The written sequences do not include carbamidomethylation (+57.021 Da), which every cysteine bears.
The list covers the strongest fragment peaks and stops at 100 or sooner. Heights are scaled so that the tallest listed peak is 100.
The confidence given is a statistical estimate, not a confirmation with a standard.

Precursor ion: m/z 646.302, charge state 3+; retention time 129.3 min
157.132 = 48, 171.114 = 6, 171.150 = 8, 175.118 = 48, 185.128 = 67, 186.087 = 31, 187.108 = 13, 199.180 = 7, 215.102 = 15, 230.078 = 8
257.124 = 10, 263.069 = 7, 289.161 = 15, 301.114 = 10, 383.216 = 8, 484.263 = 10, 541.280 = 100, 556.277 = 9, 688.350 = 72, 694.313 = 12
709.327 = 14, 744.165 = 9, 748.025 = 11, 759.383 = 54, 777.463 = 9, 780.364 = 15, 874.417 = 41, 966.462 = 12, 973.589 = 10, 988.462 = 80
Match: LAANADM(+15.99)FVNDAFGTAHR, probability 99%
Mods: oxidation on M7
Molecular formula: C83H125N25O27S
Monoisotopic mass: 1935.8897 Da
Bond coverage: 10 of 17
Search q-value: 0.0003
Ion assignments:
541.280 y5
988.462 y9
688.350 y6
185.128 b2
759.383 y7
175.118 y1
157.132 a2
874.417 y8
186.087 internal AN
484.263 y4
301.114 internal NAD
257.124 internal AAN
556.277 b6
383.216 y3
230.078 internal ND
263.069 internal DM(+15.99)

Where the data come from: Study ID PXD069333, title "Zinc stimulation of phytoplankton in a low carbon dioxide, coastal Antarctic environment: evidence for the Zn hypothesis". Sample details: organism: marine phytoplankton community (marine metagenome); material: seawater particulate biomass on GFF filter; setting: coastal Antarctic surface ocean, shipboard incubation; treatment: unamended control. The protein sample was treated with trypsin for digestion. Run on Orbitrap Fusion.